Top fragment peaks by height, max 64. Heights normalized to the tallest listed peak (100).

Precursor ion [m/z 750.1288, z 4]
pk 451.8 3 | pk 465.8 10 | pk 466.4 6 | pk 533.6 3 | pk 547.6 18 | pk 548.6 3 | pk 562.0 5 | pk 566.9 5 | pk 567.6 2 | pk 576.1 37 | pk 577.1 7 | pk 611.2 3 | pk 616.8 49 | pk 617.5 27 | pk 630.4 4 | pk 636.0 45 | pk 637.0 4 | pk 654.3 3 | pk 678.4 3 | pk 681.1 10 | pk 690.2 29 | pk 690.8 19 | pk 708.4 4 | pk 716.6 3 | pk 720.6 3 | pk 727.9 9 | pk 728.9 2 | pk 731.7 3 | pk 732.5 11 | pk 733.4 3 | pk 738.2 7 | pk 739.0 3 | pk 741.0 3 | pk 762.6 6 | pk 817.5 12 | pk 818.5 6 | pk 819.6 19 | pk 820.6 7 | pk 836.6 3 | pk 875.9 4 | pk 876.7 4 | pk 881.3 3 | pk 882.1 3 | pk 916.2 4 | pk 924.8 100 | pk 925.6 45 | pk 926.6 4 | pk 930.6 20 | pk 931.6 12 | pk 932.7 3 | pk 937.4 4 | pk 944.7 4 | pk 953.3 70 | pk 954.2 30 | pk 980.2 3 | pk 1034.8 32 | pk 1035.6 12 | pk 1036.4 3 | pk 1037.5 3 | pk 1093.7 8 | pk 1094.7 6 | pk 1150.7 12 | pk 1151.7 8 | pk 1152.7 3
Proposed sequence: TSIRPVYIYGPLNYNPVEEWFFHR
Probability: 99%
Modifications: none; Formula: C144H201N35O36; Explained intensity: 64%; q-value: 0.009; Organism: Chlamydomonas reinhardtii; Measured neutral mass: 2996.486 Da; Specificity: one end was not made by the enzyme
What each peak is:
pk 451.8 3 (?) | pk 465.8 10 (b8++) | pk 466.4 6 (?) | pk 533.6 3 (?) | pk 547.6 18 (b9++) | pk 548.6 3 (?) | pk 562.0 5 (?) | pk 566.9 5 (?) | pk 567.6 2 (?) | pk 576.1 37 (b10++) | pk 577.1 7 (?) | pk 611.2 3 (?) | pk 616.8 49 (y14+++) | pk 617.5 27 (?) | pk 630.4 4 (?) | pk 636.0 45 (y15+++) | pk 637.0 4 (?) | pk 654.3 3 (?) | pk 678.4 3 (?) | pk 681.1 10 (b12++ or y10++) | pk 690.2 29 (y16+++) | pk 690.8 19 (?) | pk 708.4 4 (?) | pk 716.6 3 (?) | pk 720.6 3 (?) | pk 727.9 9 (y17+++) | pk 728.9 2 (?) | pk 731.7 3 (?) | pk 732.5 11 (?) | pk 733.4 3 (?) | pk 738.2 7 (?) | pk 739.0 3 (?) | pk 741.0 3 (?) | pk 762.6 6 (?) | pk 817.5 12 (b7+) | pk 818.5 6 (b7+ M+1) | pk 819.6 19 (y12++ or b14++) | pk 820.6 7 (?) | pk 836.6 3 (?) | pk 875.9 4 (?) | pk 876.7 4 (?) | pk 881.3 3 (?) | pk 882.1 3 (?) | pk 916.2 4 (?) | pk 924.8 100 (y14++) | pk 925.6 45 (?) | pk 926.6 4 (?) | pk 930.6 20 (b8+) | pk 931.6 12 (b8+ M+1) | pk 932.7 3 (?) | pk 937.4 4 (?) | pk 944.7 4 (?) | pk 953.3 70 (y15++) | pk 954.2 30 (?) | pk 980.2 3 (?) | pk 1034.8 32 (y16++) | pk 1035.6 12 (?) | pk 1036.4 3 (?) | pk 1037.5 3 (?) | pk 1093.7 8 (b9+) | pk 1094.7 6 (b9+ M+1) | pk 1150.7 12 (b10+) | pk 1151.7 8 (b10+ M+1) | pk 1152.7 3 (?)

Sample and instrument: The sample is from Chlamydomonas reinhardtii. Proteins were proteolysed with trypsin. Fragment tolerance: 0.5 m/z.